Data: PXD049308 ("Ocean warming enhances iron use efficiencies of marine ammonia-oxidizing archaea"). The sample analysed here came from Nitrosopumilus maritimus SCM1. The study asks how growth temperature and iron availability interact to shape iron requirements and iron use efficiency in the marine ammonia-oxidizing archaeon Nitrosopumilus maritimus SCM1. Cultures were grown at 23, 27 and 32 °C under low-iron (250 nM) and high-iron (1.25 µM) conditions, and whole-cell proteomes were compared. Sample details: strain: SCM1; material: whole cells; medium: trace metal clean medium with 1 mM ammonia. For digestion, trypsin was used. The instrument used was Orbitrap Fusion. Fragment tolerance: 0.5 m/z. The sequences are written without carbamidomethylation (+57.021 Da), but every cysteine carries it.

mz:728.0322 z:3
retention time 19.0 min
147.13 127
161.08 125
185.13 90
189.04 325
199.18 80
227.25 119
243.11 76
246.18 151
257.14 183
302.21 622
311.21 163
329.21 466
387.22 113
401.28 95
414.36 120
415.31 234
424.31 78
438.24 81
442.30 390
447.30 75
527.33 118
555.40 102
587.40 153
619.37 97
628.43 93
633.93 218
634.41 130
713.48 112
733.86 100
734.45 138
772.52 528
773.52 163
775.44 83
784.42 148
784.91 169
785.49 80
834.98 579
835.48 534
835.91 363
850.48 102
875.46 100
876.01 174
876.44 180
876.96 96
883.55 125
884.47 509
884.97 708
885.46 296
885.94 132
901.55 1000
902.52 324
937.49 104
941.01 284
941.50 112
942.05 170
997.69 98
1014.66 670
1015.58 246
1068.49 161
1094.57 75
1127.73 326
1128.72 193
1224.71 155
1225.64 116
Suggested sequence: GMLLVTTNQGVMSHHEATQK
Estimated probability: 99%
Cleavages seen: 13 of 19 | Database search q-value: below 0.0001 | From protein: Small ribosomal subunit protein uS8 (rps8, A9A5I0) | Species: Nitrosopumilus maritimus | Neutral mass: 2181.075 Da | Order not shown by the fragments: G1-M2, N8-Q9, G10-V11, H15-E16, A17-Q19
Annotated peaks: {"147.13": "y1", "447.30": "y4", "713.48": "y6", "850.48": "y7", "937.49": "y8", "1068.49": "y9", "1224.71": "y11", "733.86": "y13++", "784.42": "y14++", "834.98": "y15++", "884.47": "y16++", "941.01": "y17++", "997.69": "y18++", "189.04": "b2", "302.21": "b3", "415.31": "b4", "257.14": "y2-H2O", "161.08": "a2", "587.40": "a6", "1225.64": "y11 isotope"}